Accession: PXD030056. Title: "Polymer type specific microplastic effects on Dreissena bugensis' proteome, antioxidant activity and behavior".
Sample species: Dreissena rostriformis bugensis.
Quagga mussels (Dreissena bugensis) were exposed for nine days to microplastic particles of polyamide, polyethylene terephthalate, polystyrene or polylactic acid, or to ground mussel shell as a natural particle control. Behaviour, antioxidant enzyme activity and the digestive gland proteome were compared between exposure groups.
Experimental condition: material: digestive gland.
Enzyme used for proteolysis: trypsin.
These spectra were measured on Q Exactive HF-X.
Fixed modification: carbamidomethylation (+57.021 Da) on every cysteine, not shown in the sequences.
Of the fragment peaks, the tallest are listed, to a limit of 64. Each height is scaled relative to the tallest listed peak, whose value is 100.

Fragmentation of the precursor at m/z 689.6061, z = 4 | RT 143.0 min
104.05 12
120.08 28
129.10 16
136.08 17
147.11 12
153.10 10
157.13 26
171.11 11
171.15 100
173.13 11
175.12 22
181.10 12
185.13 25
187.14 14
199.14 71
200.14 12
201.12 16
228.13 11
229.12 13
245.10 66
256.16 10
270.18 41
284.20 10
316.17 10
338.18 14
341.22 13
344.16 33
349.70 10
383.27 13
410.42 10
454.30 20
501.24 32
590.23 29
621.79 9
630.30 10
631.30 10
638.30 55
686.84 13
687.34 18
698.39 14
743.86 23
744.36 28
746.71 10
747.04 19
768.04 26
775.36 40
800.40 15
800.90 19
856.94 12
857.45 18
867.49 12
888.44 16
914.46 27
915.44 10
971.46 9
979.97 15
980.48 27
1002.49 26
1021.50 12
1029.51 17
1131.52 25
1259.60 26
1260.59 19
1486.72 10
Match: VVAIAPM[Oxidation]VMDLLNLQENLHHYYR (near certain, 99%)
Formula: C124H195N33O34S2 | Precursor error: -1.2 ppm | Matched intensity: 81% | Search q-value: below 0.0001 | Protein: Uncharacterized protein (DPMN_035213, A0A9D4M745) | Location: 95-117 | Residues whose order the peaks leave open: P6-M7
Annotated peaks:
ion	m/z
imm. M	104.05
imm. Y	136.08
internal-AI-CO	157.13
internal-VA	171.11
a2	171.15
y1	175.12
internal-AI	185.13
b2	199.14
internal-LN-CO	200.14
internal-DL-CO	201.12
internal-LN	228.13
internal-DL	229.12
internal-PM[Oxidation]	245.10
internal-AIA	256.16
b3	270.18
internal-VAI	284.20
y2	338.18
internal-LLN	341.22
internal-PM[Oxidation]V	344.16
b4	383.27
b5	454.30
y3	501.24
internal-PM[Oxidation]VMD	590.23
y9-NH3^2+	621.79
y9^2+	630.30
y4	638.30
y10^2+	686.84
y10^2+ iso1	687.34
b7	698.39
y11^2+	743.86
y11^2+ iso1	744.36
y18^3+	768.04
y5	775.36
y12^2+	800.40
y12^2+ iso1	800.90
y13^2+	856.94
y13^2+ iso1	857.45
y6	888.44
y14^2+	914.46
y15-NH3^2+	971.46
y15^2+	979.97
y7	1002.49
y16^2+	1029.51
y8	1131.52
y9	1259.60
y11	1486.72